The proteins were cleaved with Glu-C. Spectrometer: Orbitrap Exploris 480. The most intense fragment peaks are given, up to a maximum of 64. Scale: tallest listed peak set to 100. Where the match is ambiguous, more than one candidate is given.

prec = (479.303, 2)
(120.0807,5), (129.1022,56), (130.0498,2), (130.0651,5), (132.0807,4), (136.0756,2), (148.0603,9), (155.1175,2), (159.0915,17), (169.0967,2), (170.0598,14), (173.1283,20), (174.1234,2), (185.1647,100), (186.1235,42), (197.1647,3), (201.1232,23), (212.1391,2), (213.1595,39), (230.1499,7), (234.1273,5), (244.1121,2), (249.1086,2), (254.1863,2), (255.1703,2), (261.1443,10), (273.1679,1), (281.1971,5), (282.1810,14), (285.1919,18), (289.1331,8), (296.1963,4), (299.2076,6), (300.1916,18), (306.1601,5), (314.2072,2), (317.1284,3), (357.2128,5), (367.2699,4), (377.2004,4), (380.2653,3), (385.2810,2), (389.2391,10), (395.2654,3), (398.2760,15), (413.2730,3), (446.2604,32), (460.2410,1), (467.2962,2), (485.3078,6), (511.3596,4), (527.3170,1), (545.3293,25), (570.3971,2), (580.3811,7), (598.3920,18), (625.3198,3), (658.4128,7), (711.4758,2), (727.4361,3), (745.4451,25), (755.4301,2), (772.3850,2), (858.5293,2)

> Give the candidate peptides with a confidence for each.
* VLSLVGKLE (prob. 99%)

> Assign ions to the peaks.
148.06 [y1] | 261.14 [y2] | 389.24 [y3] | 446.26 [y4] | 545.33 [y5] | 273.17 [y5^2+] | 658.41 [y6] | 745.45 [y7] | 858.53 [y8] | 213.16 [b2] | 300.19 [b3] | 413.27 [b4] | 130.05 [y1-H2O] | 527.32 [y5-H2O] | 727.44 [y7-H2O] | 282.18 [b3-H2O] | 395.27 [b4-H2O] | 185.16 [a2] | 385.28 [a4] | 173.13 [internal LS-CO] | 186.12 [internal GK] | 201.12 [internal LS] | 285.19 [internal VGK] | 296.20 [internal LSL-H2O] | 299.21 [internal GKL] | 314.21 [internal LSL] | 357.21 [internal SLVG] | 398.28 [internal LVGK]

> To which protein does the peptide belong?
U5 small nuclear ribonucleoprotein 200 kDa helicase (SNRNP200, O75643), residues 40 to 48.